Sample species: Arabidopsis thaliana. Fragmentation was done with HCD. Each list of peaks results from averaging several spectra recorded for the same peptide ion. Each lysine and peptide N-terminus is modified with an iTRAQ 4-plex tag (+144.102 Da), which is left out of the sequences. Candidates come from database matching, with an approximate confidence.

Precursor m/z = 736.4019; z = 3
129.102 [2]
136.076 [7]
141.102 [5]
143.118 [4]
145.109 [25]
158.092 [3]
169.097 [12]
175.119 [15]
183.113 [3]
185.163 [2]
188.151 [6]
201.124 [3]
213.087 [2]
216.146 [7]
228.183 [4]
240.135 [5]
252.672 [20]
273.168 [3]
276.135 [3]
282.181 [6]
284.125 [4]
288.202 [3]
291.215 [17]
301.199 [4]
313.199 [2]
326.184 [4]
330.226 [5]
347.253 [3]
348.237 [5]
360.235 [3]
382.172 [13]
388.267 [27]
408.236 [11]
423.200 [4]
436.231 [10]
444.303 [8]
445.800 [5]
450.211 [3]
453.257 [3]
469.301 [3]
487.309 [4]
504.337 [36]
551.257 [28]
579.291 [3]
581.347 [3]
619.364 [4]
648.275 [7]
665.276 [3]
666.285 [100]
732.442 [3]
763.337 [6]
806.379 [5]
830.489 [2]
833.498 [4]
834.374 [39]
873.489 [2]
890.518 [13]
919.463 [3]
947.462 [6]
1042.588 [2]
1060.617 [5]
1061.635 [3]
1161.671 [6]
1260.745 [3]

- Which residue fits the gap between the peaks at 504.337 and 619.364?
  It works out to 115.027, which fits aspartate (D) (residue mass 115.027).

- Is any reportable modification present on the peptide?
  Modifications to report: none.

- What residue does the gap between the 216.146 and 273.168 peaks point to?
  Subtraction gives 57.022, which matches the residue mass of glycine (G) (57.021).

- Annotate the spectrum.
  y1+ +R 175.12
y3+ +GK 504.34
y3++ 252.67
y4+ +D 619.36
y5+ +I 732.44
y6+ +T 833.50
y7+ +G 890.52
y9+ +GI 1060.62
y10+ +T 1161.67
y11+ +V 1260.75
b1+ +A 216.15
b2+ +G 273.17
b3+ +Y 436.23
b4+ +D 551.26
b5+ +D 666.29
b6+ +P 763.34
b7+ +A 834.37
b8+ +I 947.46
y1-NH3+ 158.09
y3-NH3+ 487.31
y7-NH3+ 873.49
b5-H2O+ 648.28
a1+ 188.15
a3+ 408.24
a7+ 806.38
a8+ 919.46
int PA-CO 141.10
int PA 169.10
int VT-H2O 183.11
int VT 201.12
int DP 213.09
int PAI 282.18
int DPA 284.13
int GK 330.23
Y immonium 136.08
whole tag 145.11
y9+ iso1 1061.64

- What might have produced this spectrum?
  #1 AGYDDPAIVTGIGTIDGKR (almost certain)

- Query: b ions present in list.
  b1, b2, b3, b4, b5, b6, b7 and b8.

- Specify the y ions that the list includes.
  y1, y3, y4, y5, y6, y7, y9, y10 and y11.

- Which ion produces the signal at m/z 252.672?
  The peak at m/z 252.672 is the ion y3++, which here means the last 3 residues (GKR), charge 2+.